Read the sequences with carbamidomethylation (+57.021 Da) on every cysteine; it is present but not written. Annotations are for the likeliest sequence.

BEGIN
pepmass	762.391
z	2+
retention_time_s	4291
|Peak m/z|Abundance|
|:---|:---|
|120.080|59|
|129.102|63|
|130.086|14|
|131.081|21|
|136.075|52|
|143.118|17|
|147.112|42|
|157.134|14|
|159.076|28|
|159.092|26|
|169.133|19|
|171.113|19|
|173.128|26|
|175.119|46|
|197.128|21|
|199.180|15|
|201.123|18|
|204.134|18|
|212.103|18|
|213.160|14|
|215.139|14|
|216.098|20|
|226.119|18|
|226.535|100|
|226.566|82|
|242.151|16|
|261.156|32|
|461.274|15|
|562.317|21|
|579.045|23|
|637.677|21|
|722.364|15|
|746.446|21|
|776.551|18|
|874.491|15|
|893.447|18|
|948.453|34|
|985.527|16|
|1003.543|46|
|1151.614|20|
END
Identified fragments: 129.102: y1-H2O, 120.080: imm F, 1003.543: y10, 147.112: y1, 261.156: y3, 159.076: b2, 131.081: a2, 562.317: y6, 746.446: y8, 204.134: y2, 985.527: y10-H2O, 874.491: y9, 461.274: y5, 130.086: y1-NH3
Call: SATNFEQALTSLGGK (99%)
Molecular formula: C65H106N18O24
Monoisotopic mass: 1522.7627 Da
Matched intensity: 37%
Backbone bonds with an ion: 9 of 14
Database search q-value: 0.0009
Order not shown by the fragments: S1-A2, T3-F5, A8-L9, S11-L12

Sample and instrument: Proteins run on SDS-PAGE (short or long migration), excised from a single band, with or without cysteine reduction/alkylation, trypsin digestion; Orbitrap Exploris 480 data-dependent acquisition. Conditions of this sample: material: tomb wall material. Enzyme: trypsin. Spectra were recorded on Orbitrap Exploris 480 using HCD fragmentation.